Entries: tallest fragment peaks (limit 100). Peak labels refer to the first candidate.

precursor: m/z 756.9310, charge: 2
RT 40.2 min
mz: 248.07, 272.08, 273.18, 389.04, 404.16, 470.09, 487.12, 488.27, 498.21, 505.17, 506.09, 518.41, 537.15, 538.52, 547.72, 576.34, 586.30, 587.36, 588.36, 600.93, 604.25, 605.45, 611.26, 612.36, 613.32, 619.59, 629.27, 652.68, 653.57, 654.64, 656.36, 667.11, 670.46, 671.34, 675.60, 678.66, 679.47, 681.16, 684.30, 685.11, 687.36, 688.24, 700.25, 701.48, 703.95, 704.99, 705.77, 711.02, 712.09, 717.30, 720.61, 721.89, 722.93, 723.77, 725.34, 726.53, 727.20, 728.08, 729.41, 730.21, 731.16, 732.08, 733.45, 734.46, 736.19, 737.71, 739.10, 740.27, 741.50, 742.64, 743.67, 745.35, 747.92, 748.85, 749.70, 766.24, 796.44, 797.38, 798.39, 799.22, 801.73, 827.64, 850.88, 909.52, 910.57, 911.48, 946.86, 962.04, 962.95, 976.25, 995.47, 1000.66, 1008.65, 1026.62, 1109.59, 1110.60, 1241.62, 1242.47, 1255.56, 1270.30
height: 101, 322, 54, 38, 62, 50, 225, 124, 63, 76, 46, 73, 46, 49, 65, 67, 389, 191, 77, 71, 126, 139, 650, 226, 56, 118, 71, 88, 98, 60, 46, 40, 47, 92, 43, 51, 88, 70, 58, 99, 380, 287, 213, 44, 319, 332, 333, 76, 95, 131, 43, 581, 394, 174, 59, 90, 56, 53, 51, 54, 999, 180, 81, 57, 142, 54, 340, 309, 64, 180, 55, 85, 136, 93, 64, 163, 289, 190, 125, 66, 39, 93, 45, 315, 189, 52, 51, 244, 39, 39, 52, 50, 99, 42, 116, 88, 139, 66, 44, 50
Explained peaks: 272.08 is y(2) +PR, 611.26 is y(5) +PIE, 796.44 is y(7) +GK, 909.52 is y(8) +I, 1008.65 is y(9) +V, 1109.59 is y(10) +T, 619.59 is y(11) 2+ +Q, 404.16 is b(3) +[+57.0215]-FAQ, 505.17 is b(4) +T, 604.25 is b(5) +V, 717.30 is b(6) +I, 1241.62 is b(11), 487.12 is b(4)-H2O, 586.30 is b(5)-H2O, 700.25 is b(6)-NH3, 248.07 is a(2), 747.92 is precursor-H2O 2+, 587.36 is b(5)-H2O isotope, 612.36 is y(5) isotope, 797.38 is y(7) isotope, 910.57 is y(8) isotope, 1110.60 is y(10) isotope, 1242.47 is b(11) isotope
Interpretation: [+57.0215]-FAQTVIGKPIEPR
Match probability: 0.85
Close rivals: anything else [0.15]
Mods: carbamidomethylation on the N-terminus
Chemical formula: C69H113N19O19
Calculated monoisotopic mass: 1511.8460 Da
Explained intensity: 32%
Bonds covered: 7 of 12
Observed mass: 1511.847 Da
Residues whose order the peaks leave open: F1-A2, G7-K8, P9-E11, P12-R13

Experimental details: Recorded for this sample: material: liver. The sample was digested using trypsin. Ion dissociation was performed by CID. Fragment masses are of low resolution, good to about 0.5 m/z.